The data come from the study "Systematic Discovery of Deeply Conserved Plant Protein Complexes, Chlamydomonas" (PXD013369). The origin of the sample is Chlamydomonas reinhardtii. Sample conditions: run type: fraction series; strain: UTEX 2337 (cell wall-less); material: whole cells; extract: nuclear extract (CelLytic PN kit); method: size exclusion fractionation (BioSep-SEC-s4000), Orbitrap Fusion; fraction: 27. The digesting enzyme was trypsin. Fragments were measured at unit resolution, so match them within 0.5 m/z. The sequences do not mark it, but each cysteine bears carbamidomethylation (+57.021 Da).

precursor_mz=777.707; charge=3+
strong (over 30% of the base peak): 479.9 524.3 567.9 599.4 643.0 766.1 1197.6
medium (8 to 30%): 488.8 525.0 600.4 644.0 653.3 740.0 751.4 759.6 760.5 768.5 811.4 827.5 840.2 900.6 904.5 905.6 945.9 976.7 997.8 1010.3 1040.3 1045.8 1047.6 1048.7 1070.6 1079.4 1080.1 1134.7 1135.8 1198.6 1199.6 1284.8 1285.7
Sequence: HPLIFPLSAASPECSAEDAYR
Est. probability: 99%
PTMs: only the fixed ones
Formula: C103H155N27O33S
Calculated mass: 2330.1001 Da
Explained intensity: 55%
Species: Chlamydomonas reinhardtii
Observed mass: 2330.099 Da
Order not fixed by the main ion series: H1-A9, P12-C14, S15-A16, D18-A19
Fragment annotation:
599.4  y10 2+
643.0  y11 2+
567.9  b11 2+
1197.6  y10
524.3  y4
997.8  b19 2+
1079.4  b20 2+
1134.7  b11
1198.6  y10 iso1
1135.8  b11 iso1
904.5  b17 2+
1047.6  b10
653.3  y5
840.2  b16 2+
811.4  y7
488.8  b9 2+
976.7  b9